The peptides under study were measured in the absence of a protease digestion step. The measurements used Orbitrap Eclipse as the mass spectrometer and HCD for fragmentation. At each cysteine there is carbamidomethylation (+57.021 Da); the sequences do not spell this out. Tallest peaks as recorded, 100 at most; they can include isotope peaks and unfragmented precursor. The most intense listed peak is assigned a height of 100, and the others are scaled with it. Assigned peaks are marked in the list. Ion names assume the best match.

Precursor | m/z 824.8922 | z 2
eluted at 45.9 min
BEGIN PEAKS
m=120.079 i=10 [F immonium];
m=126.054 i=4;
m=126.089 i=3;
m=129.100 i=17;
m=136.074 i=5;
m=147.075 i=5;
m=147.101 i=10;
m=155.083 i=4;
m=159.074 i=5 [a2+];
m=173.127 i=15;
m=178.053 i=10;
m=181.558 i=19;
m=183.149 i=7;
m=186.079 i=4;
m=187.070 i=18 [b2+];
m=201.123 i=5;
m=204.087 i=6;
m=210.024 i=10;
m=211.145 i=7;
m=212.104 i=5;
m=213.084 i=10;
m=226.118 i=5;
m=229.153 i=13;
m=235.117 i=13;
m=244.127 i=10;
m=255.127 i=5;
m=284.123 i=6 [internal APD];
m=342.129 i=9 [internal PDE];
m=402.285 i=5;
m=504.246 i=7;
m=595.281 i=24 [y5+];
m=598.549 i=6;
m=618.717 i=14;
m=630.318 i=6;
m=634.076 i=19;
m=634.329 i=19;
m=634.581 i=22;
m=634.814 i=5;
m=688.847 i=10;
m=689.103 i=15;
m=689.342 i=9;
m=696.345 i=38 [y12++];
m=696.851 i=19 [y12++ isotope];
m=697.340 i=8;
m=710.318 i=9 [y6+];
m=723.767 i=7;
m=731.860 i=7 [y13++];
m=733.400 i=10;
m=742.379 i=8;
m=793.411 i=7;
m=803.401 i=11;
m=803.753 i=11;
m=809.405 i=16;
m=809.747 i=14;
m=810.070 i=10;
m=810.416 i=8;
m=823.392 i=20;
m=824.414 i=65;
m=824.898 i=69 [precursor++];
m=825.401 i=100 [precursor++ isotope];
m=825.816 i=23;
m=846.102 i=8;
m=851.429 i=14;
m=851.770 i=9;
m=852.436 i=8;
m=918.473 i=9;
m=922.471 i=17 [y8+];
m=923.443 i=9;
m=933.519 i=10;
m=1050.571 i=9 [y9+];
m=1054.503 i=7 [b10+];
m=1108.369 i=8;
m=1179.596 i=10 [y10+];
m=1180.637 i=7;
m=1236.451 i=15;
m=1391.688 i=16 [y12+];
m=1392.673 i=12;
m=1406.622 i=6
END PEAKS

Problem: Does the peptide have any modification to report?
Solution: The answer is no.

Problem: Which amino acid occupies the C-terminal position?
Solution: Residue: glutamate (E).

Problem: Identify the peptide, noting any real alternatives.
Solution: DAAPDEKVLDSGFRE, 99%

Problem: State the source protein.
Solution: Polymeric immunoglobulin receptor (PIGR, P01833), residues 579 to 593.

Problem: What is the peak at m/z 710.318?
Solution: The identity of the m/z 710.318 peak is y6+: the last 6 residues (DSGFRE), charge 1+.